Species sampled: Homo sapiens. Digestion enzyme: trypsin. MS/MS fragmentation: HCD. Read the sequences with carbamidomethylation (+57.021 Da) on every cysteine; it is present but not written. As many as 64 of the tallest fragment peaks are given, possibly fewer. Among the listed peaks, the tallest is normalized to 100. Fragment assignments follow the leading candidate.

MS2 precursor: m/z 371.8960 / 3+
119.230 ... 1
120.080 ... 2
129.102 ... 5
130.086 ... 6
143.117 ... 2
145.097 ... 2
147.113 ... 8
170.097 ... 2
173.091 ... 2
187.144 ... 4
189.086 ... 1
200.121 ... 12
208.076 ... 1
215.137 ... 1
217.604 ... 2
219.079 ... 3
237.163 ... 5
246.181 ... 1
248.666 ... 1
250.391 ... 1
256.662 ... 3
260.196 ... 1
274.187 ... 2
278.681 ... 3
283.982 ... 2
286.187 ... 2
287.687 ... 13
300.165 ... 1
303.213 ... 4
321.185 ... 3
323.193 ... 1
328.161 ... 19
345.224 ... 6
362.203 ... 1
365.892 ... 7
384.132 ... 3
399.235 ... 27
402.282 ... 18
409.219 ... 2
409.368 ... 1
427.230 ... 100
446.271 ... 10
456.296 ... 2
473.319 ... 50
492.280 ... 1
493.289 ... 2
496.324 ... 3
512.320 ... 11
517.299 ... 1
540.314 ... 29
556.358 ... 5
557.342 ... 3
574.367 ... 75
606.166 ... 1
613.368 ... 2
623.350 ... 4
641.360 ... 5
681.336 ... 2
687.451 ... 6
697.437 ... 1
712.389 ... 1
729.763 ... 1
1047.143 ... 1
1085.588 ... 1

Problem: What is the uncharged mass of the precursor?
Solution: 1112.666 Da, the result of (m/z minus 1.00728) times 3.

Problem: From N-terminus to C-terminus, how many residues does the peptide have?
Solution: It has 9 residues.

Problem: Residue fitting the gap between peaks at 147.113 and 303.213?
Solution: The match is arginine (R): gap 156.100, residue mass 156.101.

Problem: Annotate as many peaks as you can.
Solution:
147.11: y1 +K
303.21: y2 +R
402.28: y3 +V
473.32: y4 +A
237.16: y4²⁺
574.37: y5 +T
287.69: y5²⁺
687.45: y6 +I
328.16: b2 +(ac)-RE
427.23: b3 +V
540.31: b4 +I
641.36: b5 +T
321.19: b5²⁺
129.10: y1-H2O
130.09: y1-NH3
286.19: y2-NH3
456.30: y4-NH3
556.36: y5-H2O
557.34: y5-NH3
278.68: y5-H2O²⁺
409.22: b3-H2O
623.35: b5-H2O
300.17: a2
399.24: a3
512.32: a4
613.37: a5
365.89: prec-H2O³⁺
145.10: int. TA-CO
173.09: int. TA
187.14: int. IT-CO
215.14: int. IT

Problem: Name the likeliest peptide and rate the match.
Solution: (ac)-REVITAVRK - very strong, 99%

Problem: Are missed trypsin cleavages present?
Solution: n = 2; after R1 and R8.